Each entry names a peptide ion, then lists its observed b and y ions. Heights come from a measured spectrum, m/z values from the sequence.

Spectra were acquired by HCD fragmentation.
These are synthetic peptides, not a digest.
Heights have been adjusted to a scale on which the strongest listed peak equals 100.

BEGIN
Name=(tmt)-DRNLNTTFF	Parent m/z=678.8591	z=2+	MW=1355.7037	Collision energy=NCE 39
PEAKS
(166.086, 75) y1
(313.155, 74) y2
(345.197, 53) b1
(364.716, 16) b4²⁺
(414.202, 3) y3
(421.738, 100) b5²⁺
(472.262, 89) b6²⁺
(522.785, 88) b7²⁺
(596.320, 37) b8²⁺
(615.341, 17) b3
(728.425, 16) b4
(842.468, 33) b5
(943.516, 12) b6
(1012.521, 15) y8
(1044.564, 19) b7
END

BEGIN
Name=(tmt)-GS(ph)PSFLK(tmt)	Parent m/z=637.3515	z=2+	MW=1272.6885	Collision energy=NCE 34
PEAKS
(287.192, 19) b1
(376.276, 37) y1
(454.190, 41) b2
(489.360, 17) y2
(636.428, 14) y3
(723.460, 6) y4
(785.343, 1) b5
(820.513, 100) y5
(898.427, 2) b6
END

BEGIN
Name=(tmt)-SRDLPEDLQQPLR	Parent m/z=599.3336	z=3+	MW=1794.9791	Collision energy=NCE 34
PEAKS
(175.119, 46) y1
(193.132, 1) y3²⁺
(237.155, 6) b2²⁺
(288.203, 2) y2
(294.669, 88) b3²⁺
(351.211, 12) b4²⁺
(385.256, 24) y3
(399.737, 4) b5²⁺
(464.258, 17) b6²⁺
(513.314, 11) y4
(521.772, 100) b7²⁺
(548.293, 4) y9²⁺
(578.314, 17) b8²⁺
(588.330, 9) b3
(641.373, 14) y5
(642.343, 21) b9²⁺
(701.414, 2) b4
(706.373, 16) b10²⁺
(754.457, 27) y6
(754.899, 1) b11²⁺
(811.441, 4) b12²⁺
(869.484, 7) y7
(998.527, 3) y8
(1042.537, 3) b7
(1095.579, 6) y9
(1208.663, 4) y10
(1283.679, 1) b9
END

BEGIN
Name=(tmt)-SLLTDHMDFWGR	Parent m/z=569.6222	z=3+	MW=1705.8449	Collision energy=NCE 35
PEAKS
(175.119, 9) y1
(232.140, 6) y2
(317.202, 6) b1
(418.220, 10) y3
(430.286, 22) b2
(448.756, 52) b6²⁺
(474.711, 32) y7²⁺
(514.276, 5) b7²⁺
(532.224, 3) y8²⁺
(543.370, 21) b3
(565.288, 43) y4
(571.789, 31) b8²⁺
(582.748, 3) y9²⁺
(644.418, 11) b4
(645.323, 5) b9²⁺
(680.315, 68) y5
(738.363, 2) b10²⁺
(759.445, 100) b5
(766.874, 5) b11²⁺
(811.356, 59) y6
(896.504, 4) b6
(948.414, 8) y7
(1063.441, 5) y8
(1164.489, 3) y9
END

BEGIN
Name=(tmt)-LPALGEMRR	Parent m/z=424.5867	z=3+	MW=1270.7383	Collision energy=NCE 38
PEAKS
(166.114, 1) y2²⁺
(175.119, 56) y1
(231.634, 44) y3²⁺
(296.155, 2) y4²⁺
(324.666, 7) y5²⁺
(331.220, 2) y2
(343.254, 100) b1
(381.208, 8) y6²⁺
(416.727, 7) y7²⁺
(440.307, 12) b2
(462.261, 7) y3
(465.253, 81) y8²⁺
(511.344, 73) b3
(549.321, 5) b8²⁺
(591.303, 2) y4
(624.428, 4) b4
(648.325, 11) y5
(681.450, 5) b5
(761.409, 3) y6
(810.492, 4) b6
(832.446, 3) y7
(929.499, 3) y8
END